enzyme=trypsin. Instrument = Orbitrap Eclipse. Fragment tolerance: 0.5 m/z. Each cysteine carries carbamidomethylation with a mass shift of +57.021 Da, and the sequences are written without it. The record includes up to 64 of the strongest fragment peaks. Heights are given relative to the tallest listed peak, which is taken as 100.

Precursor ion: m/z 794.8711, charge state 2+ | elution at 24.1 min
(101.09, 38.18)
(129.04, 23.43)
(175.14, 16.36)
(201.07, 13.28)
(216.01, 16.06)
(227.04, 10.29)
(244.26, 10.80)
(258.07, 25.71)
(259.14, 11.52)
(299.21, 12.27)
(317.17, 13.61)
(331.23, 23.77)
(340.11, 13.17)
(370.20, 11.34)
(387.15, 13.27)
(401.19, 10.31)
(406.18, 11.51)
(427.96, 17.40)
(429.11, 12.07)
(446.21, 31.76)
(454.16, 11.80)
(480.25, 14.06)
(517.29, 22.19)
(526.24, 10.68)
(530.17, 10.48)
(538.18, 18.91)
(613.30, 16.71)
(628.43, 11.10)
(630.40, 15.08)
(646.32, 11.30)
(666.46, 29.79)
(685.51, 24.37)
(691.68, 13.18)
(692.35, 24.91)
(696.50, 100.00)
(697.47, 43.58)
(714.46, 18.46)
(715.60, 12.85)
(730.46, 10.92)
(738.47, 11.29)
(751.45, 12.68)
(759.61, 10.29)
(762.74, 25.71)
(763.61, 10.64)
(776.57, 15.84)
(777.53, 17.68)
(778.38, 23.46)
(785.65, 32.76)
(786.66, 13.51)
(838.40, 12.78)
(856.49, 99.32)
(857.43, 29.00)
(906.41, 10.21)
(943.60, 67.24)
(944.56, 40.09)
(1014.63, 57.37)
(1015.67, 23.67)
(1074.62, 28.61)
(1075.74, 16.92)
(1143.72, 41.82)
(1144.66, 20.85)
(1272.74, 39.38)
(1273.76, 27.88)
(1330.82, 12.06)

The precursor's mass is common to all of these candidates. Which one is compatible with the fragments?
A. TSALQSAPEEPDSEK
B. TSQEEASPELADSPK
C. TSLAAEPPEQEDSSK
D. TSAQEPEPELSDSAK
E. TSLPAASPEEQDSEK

Best fit: B

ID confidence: secure
Annotated peaks:
y2 244.26
y3 331.23
y5 517.29
y6 630.40
y7 759.61
y8 856.49
y9 943.60
y10 1014.63
y11 1143.72
y12 1272.74
b3 317.17
b6 646.32
b3-H2O 299.21
b6-H2O 628.43
y4 or b4 446.21
p-H2O^2 785.65
y8 isotope 857.43
y9 isotope 944.56
y10 isotope 1015.67
y11 isotope 1144.66
y12 isotope 1273.76